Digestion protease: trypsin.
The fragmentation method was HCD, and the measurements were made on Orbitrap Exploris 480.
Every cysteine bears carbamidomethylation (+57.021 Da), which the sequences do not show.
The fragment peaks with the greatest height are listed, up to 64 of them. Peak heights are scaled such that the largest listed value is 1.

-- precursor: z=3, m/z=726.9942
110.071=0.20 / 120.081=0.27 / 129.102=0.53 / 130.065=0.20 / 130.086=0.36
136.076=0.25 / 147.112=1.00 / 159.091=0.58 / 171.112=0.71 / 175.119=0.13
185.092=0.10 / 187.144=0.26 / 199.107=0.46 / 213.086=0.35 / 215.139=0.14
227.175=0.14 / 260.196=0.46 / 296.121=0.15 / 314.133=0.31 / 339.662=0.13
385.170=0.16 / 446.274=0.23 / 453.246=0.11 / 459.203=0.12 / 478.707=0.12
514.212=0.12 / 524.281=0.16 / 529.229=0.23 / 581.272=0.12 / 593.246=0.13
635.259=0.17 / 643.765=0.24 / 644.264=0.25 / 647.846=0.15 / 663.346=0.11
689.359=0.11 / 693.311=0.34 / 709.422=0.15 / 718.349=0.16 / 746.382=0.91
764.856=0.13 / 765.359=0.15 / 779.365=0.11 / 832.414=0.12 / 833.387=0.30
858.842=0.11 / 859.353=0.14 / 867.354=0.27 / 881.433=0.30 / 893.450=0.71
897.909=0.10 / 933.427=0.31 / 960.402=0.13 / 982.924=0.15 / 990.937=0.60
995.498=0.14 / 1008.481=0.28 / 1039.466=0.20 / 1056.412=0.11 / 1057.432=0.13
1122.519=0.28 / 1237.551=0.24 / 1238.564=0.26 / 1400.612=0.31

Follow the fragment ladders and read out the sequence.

With a charge of 3+, the precursor at m/z 726.9942 amounts to 2177.961 Da as a neutral molecule.

The y series is read from the C-terminus and starts from water plus a proton (19.018):
y1 147.112: +128.094 = K
y2 260.196: +113.084 = L/I
y3 446.274: +186.078 = W
y5 689.359: +243.085 = a gap consistent with D + Q, or E + N, or G + W
y6 746.382: +57.023 = G
y7 893.450: +147.068 = F
y8 1008.481: +115.031 = D
y9 1122.519: +114.038 = N
y10 1237.551: +115.032 = D
y11 1400.612: +163.061 = Y
Gap from the last y ion to MH+: 778.36 = a gap, not read here

For the b series, read from the N-terminus and start from a proton (1.007):
b2 199.107: +198.100 = a gap consistent with P + T
b3 314.133: +115.026 = D
b4 385.170: +71.037 = A
b5 514.212: +129.042 = E
b7 779.365: +265.153 = a gap consistent with H + K

What the steps support is [gap 198.100]DAE[gap 265.153]YDNDFG[gap 243.085]WLK; they leave the rest open. Mass does not tell L from I, so L stands for either.

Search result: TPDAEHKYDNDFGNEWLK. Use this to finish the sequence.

TP weighs 198.100, for the gap of 198.100.
HK weighs 265.154, for the gap of 265.153.
NE weighs 243.086, for the gap of 243.085.
The peptide's calculated mass is 2177.965 Da.

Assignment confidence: 0.99
Peak identities: 147.112 y1 | 746.382 y6 | 171.112 a2 | 893.450 y7 | 990.937 y16^2 | 159.091 W immonium | 129.102 y1-H2O | 260.196 y2 | 199.107 b2 | 130.086 y1-NH3 | 213.086 internal PD | 693.311 y17^3 | 933.427 y15^2 | 1400.612 y11 | 314.133 b3 | 833.387 y13^2 | 1008.481 y8 | 1122.519 y9 | 867.354 b15^2 | 120.081 F immonium | 1238.564 y10 M+1 | 136.076 Y immonium | 644.264 b11^2 M+1 | 643.765 b11^2 | 1237.551 y10 | 529.229 b9^2 | 446.274 y3 | 110.071 H immonium | 1039.466 y17^2 | 635.259 b11-NH3^2 | 385.170 b4 | 765.359 y12^2 M+1 | 296.121 b3-H2O | 960.402 b16^2 | 764.856 y12^2 | 514.212 b5 | 779.365 b7 | 689.359 y5 | 858.842 b15-NH3^2 | 185.092 internal PD-CO | 897.909 y14^2